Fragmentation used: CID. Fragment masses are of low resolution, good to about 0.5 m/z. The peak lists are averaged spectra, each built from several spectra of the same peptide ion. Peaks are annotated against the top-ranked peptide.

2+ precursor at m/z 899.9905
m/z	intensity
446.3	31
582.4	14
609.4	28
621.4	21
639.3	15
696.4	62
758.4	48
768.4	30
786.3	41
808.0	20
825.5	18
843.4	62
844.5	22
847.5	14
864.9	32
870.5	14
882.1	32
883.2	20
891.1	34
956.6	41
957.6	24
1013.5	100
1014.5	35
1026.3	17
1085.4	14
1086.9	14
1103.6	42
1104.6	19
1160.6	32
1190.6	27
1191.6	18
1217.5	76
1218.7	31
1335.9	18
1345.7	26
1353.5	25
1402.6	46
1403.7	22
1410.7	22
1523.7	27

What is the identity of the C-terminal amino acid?
K, lysine.

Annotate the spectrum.
y4 at 446.3 | y5 at 609.4 | y6 at 696.4 | y9 at 1013.5 | y10 at 1160.6 | y11 at 1217.5 | y13 at 1345.7 | y14 at 1402.6 | y15 2+ at 758.4 | y16 2+ at 808.0 | y17 2+ at 864.9 | b7 at 582.4 | b8 at 639.3 | b9 at 786.3 | b12 at 1103.6 | b13 at 1190.6 | b14 at 1353.5 | b15 at 1410.7 | b16 at 1523.7 | b8-H2O at 621.4 | b9-H2O at 768.4 | b12-H2O at 1085.4 | b10-H2O or y7-H2O at 825.5 | y7 or b10 at 843.4 | y8 or b11 at 956.6 | parent-H2O 2+ at 891.1 | y9 M+1 at 1014.5 | b12 M+1 at 1104.6 | b13 M+1 at 1191.6 | y11 M+1 at 1218.7 | y14 M+1 at 1403.7

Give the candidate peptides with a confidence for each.
AIVLGGAGFGLFSYGIEK
Probability: 0.99
Not ruled out: nothing close

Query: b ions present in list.
b7, b8, b9, b12, b13, b14, b15 and b16.